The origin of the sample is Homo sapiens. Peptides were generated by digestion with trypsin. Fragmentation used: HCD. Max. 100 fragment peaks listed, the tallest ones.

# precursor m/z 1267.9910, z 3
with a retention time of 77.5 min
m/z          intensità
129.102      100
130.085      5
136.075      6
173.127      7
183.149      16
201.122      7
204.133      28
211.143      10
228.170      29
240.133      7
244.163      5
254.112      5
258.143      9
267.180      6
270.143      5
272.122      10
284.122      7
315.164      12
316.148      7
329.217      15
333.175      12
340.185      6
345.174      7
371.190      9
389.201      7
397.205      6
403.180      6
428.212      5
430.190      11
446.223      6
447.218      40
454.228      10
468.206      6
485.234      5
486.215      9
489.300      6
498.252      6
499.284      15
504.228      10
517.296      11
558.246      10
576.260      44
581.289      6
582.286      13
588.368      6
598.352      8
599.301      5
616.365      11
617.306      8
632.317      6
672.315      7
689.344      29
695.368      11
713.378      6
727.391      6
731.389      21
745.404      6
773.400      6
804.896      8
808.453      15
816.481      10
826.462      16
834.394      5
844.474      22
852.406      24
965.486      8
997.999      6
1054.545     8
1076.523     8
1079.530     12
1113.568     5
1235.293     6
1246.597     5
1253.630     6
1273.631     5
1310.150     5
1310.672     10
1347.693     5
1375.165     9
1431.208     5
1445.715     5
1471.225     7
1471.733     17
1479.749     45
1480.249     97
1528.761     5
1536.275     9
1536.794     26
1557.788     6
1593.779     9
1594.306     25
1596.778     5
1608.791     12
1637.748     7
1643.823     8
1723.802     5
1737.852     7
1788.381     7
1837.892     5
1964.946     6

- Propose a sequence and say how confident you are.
  1. VKTSTVDLPIENQLLWQIDREMLNLYIENEGK | 99%

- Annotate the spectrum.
  y1-H2O (129.10) | y1-NH3 (130.09) | imm. Y (136.08) | internal-TV-CO (173.13) | internal-TV (201.12) | y2 (204.13) | b2-NH3 (211.14) | b2 (228.17) | y3-H2O (315.16) | y3-NH3 (316.15) | b3 (329.22) | y3 (333.18) | internal-PIE (340.19) | y6^2 (345.17) | internal-TSTV (389.20) | internal-STVD (403.18) | y4-NH3 (430.19) | y4 (447.22) | internal-PIEN (454.23) | internal-IENQ (485.23) | internal-IENE (486.22) | a5 (489.30) | b5-H2O (499.28) | b5 (517.30) | y5-H2O (558.25) | y5 (576.26) | internal-PIENQ (582.29) | a6 (588.37) | b6-H2O (598.35) | b6 (616.37) | y6-NH3 (672.32) | y6 (689.34) | internal-PIENQL (695.37) | b13^2 (713.38) | b7 (731.39) | y13^2 (804.90) | a8 (816.48) | b15^2 (826.46) | y7-H2O (834.39) | b8 (844.47) | y7 (852.41) | y8 (965.49) | y9 (1079.53) | y21^2 (1310.15) | y23^2 (1431.21) | y24-NH3^2 (1471.23) | y24-NH3^2 M+1 (1471.73) | y24^2 (1479.75) | y24^2 M+1 (1480.25) | y13 (1608.79)

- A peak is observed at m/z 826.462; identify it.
  The ion b15^2 accounts for m/z 826.462: the first 15 residues (VKTSTVDLPIENQLL), charge 2+.

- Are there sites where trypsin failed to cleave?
  2, namely after K2 and R20.

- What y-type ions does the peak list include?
  y2, y3, y4, y5, y6, y7, y8, y9, y13, y21, y23 and y24.